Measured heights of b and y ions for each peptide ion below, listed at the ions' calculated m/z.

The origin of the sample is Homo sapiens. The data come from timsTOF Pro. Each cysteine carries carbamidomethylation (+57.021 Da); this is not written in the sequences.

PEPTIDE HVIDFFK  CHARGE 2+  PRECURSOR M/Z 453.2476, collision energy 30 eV
m/z = 237.1346, h = 39, ion = b2
m/z = 294.1812, h = 62, ion = y2
m/z = 350.2187, h = 23, ion = b3
m/z = 441.2496, h = 42, ion = y3
m/z = 465.2456, h = 100, ion = b4
m/z = 556.2766, h = 91, ion = y4
m/z = 612.3140, h = 31, ion = b5
m/z = 669.3607, h = 49, ion = y5
m/z = 768.4291, h = 52, ion = y6

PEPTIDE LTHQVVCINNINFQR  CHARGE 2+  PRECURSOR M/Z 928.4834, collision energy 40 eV
m/z = 303.1775, h = 71, ion = y2
m/z = 352.1979, h = 40, ion = b3
m/z = 450.2459, h = 40, ion = y3
m/z = 480.2565, h = 100, ion = b4
m/z = 564.2889, h = 64, ion = y4
m/z = 579.3250, h = 99, ion = b5
m/z = 678.3933, h = 36, ion = b6
m/z = 791.4158, h = 64, ion = y6
m/z = 838.4240, h = 67, ion = b7
m/z = 905.4588, h = 36, ion = y7
m/z = 951.5081, h = 96, ion = b8
m/z = 1178.5735, h = 49, ion = y9
m/z = 1179.5939, h = 68, ion = b10
m/z = 1277.6420, h = 79, ion = y10
m/z = 1376.7103, h = 38, ion = y11

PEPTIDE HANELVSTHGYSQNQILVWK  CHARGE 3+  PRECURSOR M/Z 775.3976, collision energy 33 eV
m/z = 333.1921, h = 37, ion = y2
m/z = 452.1888, h = 58, ion = b4
m/z = 495.2436, h = 73, ion = b9^2+
m/z = 523.7543, h = 76, ion = b10^2+
m/z = 545.3446, h = 42, ion = y4
m/z = 605.2860, h = 48, ion = b11^2+
m/z = 664.3413, h = 19, ion = b6
m/z = 736.8859, h = 53, ion = y12^2+
m/z = 751.3734, h = 47, ion = b7
m/z = 852.4210, h = 65, ion = b8
m/z = 880.4600, h = 11, ion = y15^2+
m/z = 890.4241, h = 63, ion = b16^2+
m/z = 946.9661, h = 79, ion = b17^2+
m/z = 996.5003, h = 39, ion = b18^2+
m/z = 1001.5233, h = 78, ion = y17^2+
m/z = 1028.5887, h = 53, ion = y8
m/z = 1058.5447, h = 39, ion = y18^2+
m/z = 1094.0632, h = 20, ion = y19^2+
m/z = 1209.5647, h = 100, ion = b11

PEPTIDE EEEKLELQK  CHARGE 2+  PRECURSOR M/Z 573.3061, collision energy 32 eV
m/z = 275.1714, h = 42, ion = y2
m/z = 388.1350, h = 6, ion = b3
m/z = 388.2554, h = 46, ion = y3
m/z = 516.2300, h = 13, ion = b4
m/z = 517.2980, h = 100, ion = y4
m/z = 629.3141, h = 53, ion = b5
m/z = 630.3821, h = 85, ion = y5
m/z = 758.3567, h = 40, ion = b6
m/z = 758.4771, h = 86, ion = y6
m/z = 871.4407, h = 45, ion = b7
m/z = 887.5197, h = 51, ion = y7
m/z = 999.4993, h = 19, ion = b8
m/z = 1016.5623, h = 13, ion = y8

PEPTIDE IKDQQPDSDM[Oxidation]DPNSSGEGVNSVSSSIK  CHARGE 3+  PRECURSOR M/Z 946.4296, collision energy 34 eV
m/z = 485.2718, h = 8, ion = b4
m/z = 613.3304, h = 39, ion = b5
m/z = 645.2693, h = 42, ion = b11^2+
m/z = 669.3308, h = 70, ion = y14^2+
m/z = 774.8787, h = 47, ion = y16^2+
m/z = 794.3332, h = 66, ion = b14^2+
m/z = 821.4363, h = 42, ion = y8
m/z = 866.3600, h = 29, ion = b16^2+
m/z = 930.8812, h = 51, ion = b17^2+
m/z = 977.5262, h = 40, ion = y10
m/z = 1008.9262, h = 45, ion = b19^2+
m/z = 1065.9476, h = 46, ion = b20^2+
m/z = 1106.5688, h = 29, ion = y11
m/z = 1112.9791, h = 100, ion = y22^2+
m/z = 1289.5314, h = 31, ion = b11